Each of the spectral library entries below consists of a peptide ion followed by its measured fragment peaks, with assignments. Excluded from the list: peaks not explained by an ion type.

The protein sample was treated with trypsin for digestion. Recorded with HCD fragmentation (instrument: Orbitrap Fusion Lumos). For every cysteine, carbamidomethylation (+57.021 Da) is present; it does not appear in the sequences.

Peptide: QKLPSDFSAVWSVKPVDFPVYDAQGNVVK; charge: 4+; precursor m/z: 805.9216
120.0811 510 b2-H2O++
129.1025 296 y1-H2O
136.0760 348 Y immonium
147.1131 138 y1
159.0920 126 W immonium
169.1339 192 PV-CO internal
197.1287 165 PV internal
217.1341 207 FP-CO internal
245.1292 118 FP internal
246.1819 101 y2
279.0984 87 YD internal
370.2460 225 b3
475.2202 80 PVYD internal
487.7523 84 b9++
497.2549 72 y9++
516.3158 229 y5
595.3159 252 y11++
644.3742 164 y6
669.3563 81 b6
714.8622 222 b13-NH3++
715.4121 312 y7
773.4202 102 y21+++
830.4388 482 y8
934.4869 179 b17-NH3++
942.9978 283 b17++
957.4737 65 b9-NH3
974.4997 103 b9
993.5022 999 y9
1007.5273 133 b18-H2O++
1008.0245 214 b18-NH3++
1016.5331 583 b18++
1056.5437 104 b10-NH3
1073.5660 125 b10
1074.5643 192 y19++
1092.5701 194 y10
1106.0858 77 b20-NH3++
1114.5942 124 b20++
1115.0946 219 y20-H2O++
1172.5918 65 y11-NH3
1189.6227 148 y11
1428.7170 69 b13-NH3
Confidence: 0.99

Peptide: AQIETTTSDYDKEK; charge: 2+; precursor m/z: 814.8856
129.1025 543 y1-H2O
130.0866 135 y1-NH3
136.0759 197 Y immonium
147.1132 255 y1
183.0769 425 b2-NH3
200.1034 999 b2
258.1453 93 y2-H2O
276.1563 85 y2
313.1881 203 b3
404.2506 98 y3
519.2787 100 y4
543.2769 95 b5
682.3422 211 y5
715.3427 135 y12++
797.3737 135 y6
884.3990 153 y7
985.4468 165 y8
1086.4955 139 y9
1187.5457 282 y10
1316.5878 254 y11
1429.6780 127 y12
Confidence: 0.99

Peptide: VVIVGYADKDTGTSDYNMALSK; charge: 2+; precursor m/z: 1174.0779
129.1025 241 y1-H2O
130.0866 80 y1-NH3
136.0760 146 Y immonium
147.1131 157 y1
171.1495 435 a2
185.1652 119 VI-CO internal
199.1444 810 b2
213.1600 115 VI internal
216.1348 79 y2-H2O
234.1454 513 y2
270.1820 78 IVG internal
312.2290 999 b3
347.2297 386 y3
369.2505 114 VIVG internal
383.3027 93 a4
411.2977 149 b4
418.2670 384 y4
468.3189 165 b5
549.3080 197 y5
631.3827 94 b6
663.3499 126 y6
702.4190 78 b7
761.3776 89 b15++
826.4135 270 y7
940.4222 72 y17++
941.4330 135 y8
968.9341 196 y18++
1018.4678 205 y19++
1028.4742 86 y9
1060.5658 187 b10
1075.0109 199 y20++
1129.5188 76 y10
1161.6139 66 b11
1165.0728 102 prec-H2O++
1165.5735 208 prec-NH3++
1186.5398 196 y11
1287.5887 167 y12
1402.6169 155 y13
1521.7432 80 b15
1530.7035 73 y14
1645.7390 74 y15
Confidence: 0.99

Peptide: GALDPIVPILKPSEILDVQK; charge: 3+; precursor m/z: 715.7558
129.0663 98 b2
129.1027 128 y1-H2O
147.1133 65 y1
157.1340 48 AL-CO internal
169.1341 31 VP-CO internal
183.1498 257 PI-CO internal
185.1291 29 AL internal
197.1291 114 VP internal
201.1240 80 LD-CO internal
211.1449 372 PI internal
213.0878 36 DP internal
228.1351 26 VQ internal
229.1191 309 LD internal
242.1508 216 b3
242.1873 68 LK internal
257.1617 26 y2-H2O
258.1458 42 y2-NH3
275.1725 74 y2
300.1565 51 ALD internal
310.2138 270 PIV internal
324.2295 84 PIL internal
326.1724 193 LDP internal
357.1783 317 b4
374.2414 74 y3
425.2413 123 DPIV internal
452.3251 98 PILK internal
454.2315 27 b5
489.2688 35 y4
514.7868 43 y9++
520.3516 25 PIVPI internal
567.3159 29 b6
578.8339 35 y10++
602.3528 25 y5
633.4357 51 PIVPIL internal
635.3770 36 y11++
666.3847 65 b7
740.4454 999 y13++
789.9796 289 y14++
846.5209 71 y15++
895.0477 941 y16++
952.5612 244 y17++
1009.1041 29 y18++
1028.5646 349 y9
1156.6598 74 y10
1269.7441 46 y11
1479.8810 210 y13
Confidence: 0.99